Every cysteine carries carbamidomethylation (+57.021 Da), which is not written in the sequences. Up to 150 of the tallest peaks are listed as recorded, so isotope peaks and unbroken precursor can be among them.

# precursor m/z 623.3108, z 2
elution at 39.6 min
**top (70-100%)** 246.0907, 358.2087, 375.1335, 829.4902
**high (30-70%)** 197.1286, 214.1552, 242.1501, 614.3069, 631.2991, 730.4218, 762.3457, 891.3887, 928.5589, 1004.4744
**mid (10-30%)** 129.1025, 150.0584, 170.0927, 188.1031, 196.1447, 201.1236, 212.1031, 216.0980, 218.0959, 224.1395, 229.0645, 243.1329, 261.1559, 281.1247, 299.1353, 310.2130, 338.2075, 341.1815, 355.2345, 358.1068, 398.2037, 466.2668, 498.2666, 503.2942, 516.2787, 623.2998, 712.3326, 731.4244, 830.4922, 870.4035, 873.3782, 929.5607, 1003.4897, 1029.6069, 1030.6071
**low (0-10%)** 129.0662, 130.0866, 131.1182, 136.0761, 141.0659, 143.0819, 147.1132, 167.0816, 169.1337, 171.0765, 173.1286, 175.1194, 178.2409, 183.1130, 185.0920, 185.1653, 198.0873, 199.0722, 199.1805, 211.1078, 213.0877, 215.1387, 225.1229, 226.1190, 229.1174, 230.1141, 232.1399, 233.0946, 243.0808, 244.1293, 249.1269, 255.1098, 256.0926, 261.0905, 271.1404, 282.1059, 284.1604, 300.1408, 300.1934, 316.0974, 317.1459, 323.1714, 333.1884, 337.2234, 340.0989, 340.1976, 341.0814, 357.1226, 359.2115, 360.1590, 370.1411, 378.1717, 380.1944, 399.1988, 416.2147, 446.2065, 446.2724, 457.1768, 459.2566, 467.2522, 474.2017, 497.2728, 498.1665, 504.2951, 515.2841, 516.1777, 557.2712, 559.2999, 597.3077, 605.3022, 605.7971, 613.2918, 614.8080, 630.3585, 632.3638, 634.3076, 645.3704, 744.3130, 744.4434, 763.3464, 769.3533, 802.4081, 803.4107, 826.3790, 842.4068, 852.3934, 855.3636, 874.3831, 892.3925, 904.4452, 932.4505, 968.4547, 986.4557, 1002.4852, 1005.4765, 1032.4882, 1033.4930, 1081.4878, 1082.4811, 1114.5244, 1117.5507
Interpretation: QLIEMDGTPNK
P(correct): 99%
Elemental formula: C52H88N14O19S
Error: -0.0 ppm
Matched intensity: 44%
Cleavages seen: 10 of 10
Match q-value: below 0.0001
Precursor neutral mass: 1244.607 Da
Interpreted peaks: 147.1132: y1, 261.1559: y2, 358.2087: y3, 459.2566: y4, 516.2787: y5, 631.2991: y6, 762.3457: y7, 891.3887: y8, 1004.4744: y9, 1117.5507: y10, 242.1501: b2, 355.2345: b3, 129.1025: y1-H2O, 130.0866: y1-NH3, 244.1293: y2-NH3, 340.1976: y3-H2O, 341.1815: y3-NH3, 498.2666: y5-H2O, 613.2918: y6-H2O, 873.3782: y8-H2O, 986.4557: y9-H2O, 224.1395: b2-H2O, 225.1229: b2-NH3, 337.2234: b3-H2O, 338.2075: b3-NH3, 466.2668: b4-H2O, 467.2522: b4-NH3, 597.3077: b5-H2O, 712.3326: b6-H2O, 769.3533: b7-H2O, 870.4035: b8-H2O, 214.1552: a2, 614.3069: precursor-H2O++, 212.1031: int. PN, 215.1387: int. IE-CO, 233.0946: int. EM-CO, 243.0808: int. EM-H2O, 243.1329: int. IE, 261.0905: int. EM, 359.2115: y3 13C, 614.8080: precursor-H2O++ 13C, 763.3464: y7 13C, 874.3831: y8-H2O 13C, 892.3925: y8 13C, 1005.4765: y9 13C
Probably co-isolated: NTTVVVQGITGR (2+), giving 175.1194: y1, 216.0980: b2, 232.1399: y2, 317.1459: b3, 333.1884: y3, 416.2147: b4, 446.2724: y4, 503.2942: y5, 515.2841: b5, 730.4218: y7, 829.4902: y8, 928.5589: y9, 1029.6069: y10

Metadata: Sample origin: Moorella thermoacetica ATCC 39073. Conditions of this sample: strain: ATCC 39073. Peptides were generated by digestion with trypsin. Fragmentation was carried out by HCD, with Orbitrap Fusion Lumos as the instrument.